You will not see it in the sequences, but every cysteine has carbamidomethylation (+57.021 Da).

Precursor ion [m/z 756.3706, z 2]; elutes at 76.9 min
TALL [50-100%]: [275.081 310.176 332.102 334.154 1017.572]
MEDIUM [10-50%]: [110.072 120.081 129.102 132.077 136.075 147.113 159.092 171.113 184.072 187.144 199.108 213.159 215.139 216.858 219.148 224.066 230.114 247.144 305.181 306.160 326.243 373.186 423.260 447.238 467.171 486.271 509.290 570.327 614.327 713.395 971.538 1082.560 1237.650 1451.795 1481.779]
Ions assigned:
147.113  y1 +K
305.181  y3 +GT
1017.572  y9
509.290  y9 2+
1237.650  y11 +GY
275.081  b2 +NC
332.102  b3 +G
129.102  y1-H2O
373.186  int. PFQ
486.271  int. PFQL
614.327  int. PFQLQ
713.395  int. PFQLQV
120.081  immonium F
136.075  immonium Y
Match: NCGYPFQLQVGTK
Conf.: high
Mods: only the fixed ones; Molecular formula: C67H102N18O20S; Precursor mass error: +1.8 ppm; Bond coverage: 5 of 12; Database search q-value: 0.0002; From protein: Cytosolic sorting protein GGA2/TOM1 (A0A0F7SG43); Taxon: Phaffia rhodozyma; Observed mass: 1510.727 Da; Order not fixed by the main ion series: N1-C2, P5-V10, G11-T12

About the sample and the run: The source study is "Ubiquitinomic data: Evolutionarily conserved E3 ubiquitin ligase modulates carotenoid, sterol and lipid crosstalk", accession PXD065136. This one is from Phaffia rhodozyma. The sample: strain: CBS 6938; genotype: wild type; material: cells; time: 12 h culture; extract: K-ε-GG ubiquitin remnant peptide enrichment. The digesting enzyme was trypsin. Acquisition: HCD on Q Exactive HF-X.